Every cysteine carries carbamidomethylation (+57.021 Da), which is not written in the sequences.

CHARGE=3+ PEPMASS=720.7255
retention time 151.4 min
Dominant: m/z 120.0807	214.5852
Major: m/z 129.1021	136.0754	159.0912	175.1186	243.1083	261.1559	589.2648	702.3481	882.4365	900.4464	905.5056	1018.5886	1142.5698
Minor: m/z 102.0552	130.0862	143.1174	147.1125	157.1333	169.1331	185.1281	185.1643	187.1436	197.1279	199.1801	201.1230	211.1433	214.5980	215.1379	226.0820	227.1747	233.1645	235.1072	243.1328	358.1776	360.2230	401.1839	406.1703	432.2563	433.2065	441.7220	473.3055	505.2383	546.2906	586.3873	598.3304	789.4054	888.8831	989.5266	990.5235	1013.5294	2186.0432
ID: IPSGSM[Oxidation]LPTLEIGDFILVNK
ID confidence: 98%
Formula: C98H162N22O30S | Calculated mass: 2159.1548 Da | Error: -0.1 ppm | Share of listed intensity explained: 56% | Backbone bonds with an ion: 12 of 19 | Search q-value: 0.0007
Marked peaks:
imm(E) 102.06
imm(F) 120.08
y1-H2O 129.10
y1-NH3 130.09
y1 147.11
TL-CO internal 187.14
TL-H2O internal 197.13
IL-CO internal 199.18
b2 211.14
TL internal 215.14
IL internal 227.17
LE internal 243.13
y2 261.16
M[Oxidation]LP internal 358.18
y3 360.22
IGDF internal 433.21
y4 473.31
y5 586.39
b6 589.26
b7 702.35
b9-H2O 882.44
b9 900.45
y8 905.51
b10 1013.53
y9 1018.59
b11 1142.57

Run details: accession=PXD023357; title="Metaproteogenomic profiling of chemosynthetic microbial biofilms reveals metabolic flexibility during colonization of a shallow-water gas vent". The protein sample was treated with trypsin for digestion.